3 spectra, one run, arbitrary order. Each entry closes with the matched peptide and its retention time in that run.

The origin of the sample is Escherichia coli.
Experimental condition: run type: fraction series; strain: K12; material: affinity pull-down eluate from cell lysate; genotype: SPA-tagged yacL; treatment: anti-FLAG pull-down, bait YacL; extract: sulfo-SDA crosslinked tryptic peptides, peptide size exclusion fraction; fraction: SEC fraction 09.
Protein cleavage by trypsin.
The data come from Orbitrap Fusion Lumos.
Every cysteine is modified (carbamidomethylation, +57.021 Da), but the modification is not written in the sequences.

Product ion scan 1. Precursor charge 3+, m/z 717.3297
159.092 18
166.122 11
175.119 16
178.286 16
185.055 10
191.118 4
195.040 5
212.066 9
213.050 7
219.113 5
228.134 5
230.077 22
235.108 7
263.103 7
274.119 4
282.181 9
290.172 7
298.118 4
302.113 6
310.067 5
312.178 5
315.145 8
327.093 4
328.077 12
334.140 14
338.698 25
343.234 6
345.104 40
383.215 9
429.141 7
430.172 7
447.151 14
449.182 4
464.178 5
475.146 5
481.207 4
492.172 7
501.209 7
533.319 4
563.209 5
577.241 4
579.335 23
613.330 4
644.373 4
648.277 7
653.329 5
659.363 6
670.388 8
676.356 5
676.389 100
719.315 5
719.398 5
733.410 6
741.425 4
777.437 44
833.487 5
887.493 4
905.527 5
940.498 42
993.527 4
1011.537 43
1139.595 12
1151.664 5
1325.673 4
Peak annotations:
- 175.119: y1+ +R
- 312.178: y2+ +H
- 383.215: y3+ +A
- 579.335: y5+ +PV
- 290.172: y5++
- 676.389: y6+ +P
- 338.698: y6++
- 777.437: y7+ +T
- 940.498: y8+ +Y
- 1011.537: y9+ +A
- 1139.595: y10+ +Q
- 1325.673: y11+ +W
- 230.077: b2+ +DN
- 345.104: b3+ +D
- 492.172: b4+ +F
- 563.209: b5+ +A
- 659.363: y6-NH3+
- 993.527: y9-H2O+
- 212.066: b2-H2O+
- 213.050: b2-NH3+
- 327.093: b3-H2O+
- 328.077: b3-NH3+
- 475.146: b4-NH3+
- 464.178: a4+
- 191.118: internal FA-CO
- 219.113: internal FA
- 235.108: internal AY
- 263.103: internal DF
- 274.119: internal DW-CO
- 302.113: internal DW
- 315.145: internal WQ
- 334.140: internal DFA
- 430.172: internal DWQ
- 449.182: internal FDW
- 481.207: internal DFAF
- 501.209: internal DWQA
- 577.241: internal FDWQ
- 159.092: immonium W
Best candidate: DNDFAFDWQAYTPPVAHR (99%)
Retention time: 68.9 min

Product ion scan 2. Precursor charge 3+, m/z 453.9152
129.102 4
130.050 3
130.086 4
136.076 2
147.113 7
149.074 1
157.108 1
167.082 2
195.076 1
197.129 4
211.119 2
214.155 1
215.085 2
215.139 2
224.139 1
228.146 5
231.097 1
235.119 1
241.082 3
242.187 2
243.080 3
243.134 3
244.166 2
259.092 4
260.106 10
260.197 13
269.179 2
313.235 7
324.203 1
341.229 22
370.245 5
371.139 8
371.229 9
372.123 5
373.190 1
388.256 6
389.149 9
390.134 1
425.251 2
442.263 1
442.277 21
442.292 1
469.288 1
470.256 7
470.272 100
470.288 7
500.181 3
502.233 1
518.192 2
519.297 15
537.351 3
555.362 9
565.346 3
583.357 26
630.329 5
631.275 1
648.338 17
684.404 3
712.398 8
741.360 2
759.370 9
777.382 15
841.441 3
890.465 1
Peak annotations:
- 147.113: y1+ +K
- 260.197: y2+ +L
- 388.256: y3+ +Q
- 519.297: y4+ +M
- 648.338: y5+ +E
- 777.382: y6+ +E
- 890.465: y7+ +I
- 228.146: b2+ +RA
- 341.229: b3+ +L
- 470.272: b4+ +E
- 583.357: b5+ +I
- 712.398: b6+ +E
- 841.441: b7+ +E
- 129.102: y1-H2O+
- 130.086: y1-NH3+
- 242.187: y2-H2O+
- 370.245: y3-H2O+
- 371.229: y3-NH3+
- 630.329: y5-H2O+
- 759.370: y6-H2O+
- 211.119: b2-NH3+
- 324.203: b3-NH3+
- 565.346: b5-H2O+
- 313.235: a3+
- 442.277: a4+
- 555.362: a5+
- 684.404: a6+
- 215.139: internal LE-CO
- 231.097: internal EE-CO
- 241.082: internal EE-H2O
- 243.134: internal LE
- 259.092: internal EE
- 260.106: internal MQ
- 371.139: internal EMQ-H2O
- 372.123: internal EEM-H2O
- 373.190: internal MQL
- 389.149: internal EMQ
- 390.134: internal EEM
- 502.233: internal EMQL
- 518.192: internal EEMQ
Best candidate: RALEIEEMQLK (99%)
Retention time: 34.7 min

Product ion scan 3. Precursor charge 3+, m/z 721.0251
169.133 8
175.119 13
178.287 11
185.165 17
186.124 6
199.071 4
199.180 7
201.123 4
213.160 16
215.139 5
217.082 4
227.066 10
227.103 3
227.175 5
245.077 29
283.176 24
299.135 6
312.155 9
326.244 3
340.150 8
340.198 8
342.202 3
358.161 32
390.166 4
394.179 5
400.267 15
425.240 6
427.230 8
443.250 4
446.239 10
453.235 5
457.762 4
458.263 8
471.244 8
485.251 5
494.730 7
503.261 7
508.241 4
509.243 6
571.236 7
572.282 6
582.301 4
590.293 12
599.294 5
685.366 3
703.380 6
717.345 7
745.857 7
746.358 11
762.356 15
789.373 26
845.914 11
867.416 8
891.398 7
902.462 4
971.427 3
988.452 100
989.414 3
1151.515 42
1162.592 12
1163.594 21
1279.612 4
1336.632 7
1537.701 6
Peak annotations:
- 175.119: y1+ +R
- 485.251: y3+ +FY
- 599.294: y4+ +N
- 762.356: y5+ +Y
- 891.398: y6+ +E
- 988.452: y7+ +P
- 494.730: y7++
- 1151.515: y8+ +Y
- 1279.612: y9+ +K
- 1336.632: y10+ +G
- 717.345: y11++ +P
- 745.857: y12++ +G
- 789.373: y13++ +S
- 845.914: y14++ +I
- 902.462: y15++ +L
- 245.077: b2+ +ED
- 358.161: b3+ +L
- 471.244: b4+ +L
- 971.427: y7-NH3+
- 227.066: b2-H2O+
- 340.150: b3-H2O+
- 453.235: b4-H2O+
- 217.082: a2+
- 443.250: a4+
- 186.124: internal GK
- 199.180: internal LL-CO
- 201.123: internal IS
- 227.103: internal PE
- 227.175: internal LL
- 283.176: internal PGK
- 299.135: internal SGPG
- 340.198: internal GPGK
- 342.202: internal DLL
- 390.166: internal YPE
- 446.239: internal PGKY
- 746.358: y12++ isotope
Best candidate: EDLLISGPGKYPEYNFYR (99%)
Retention time: 55.1 min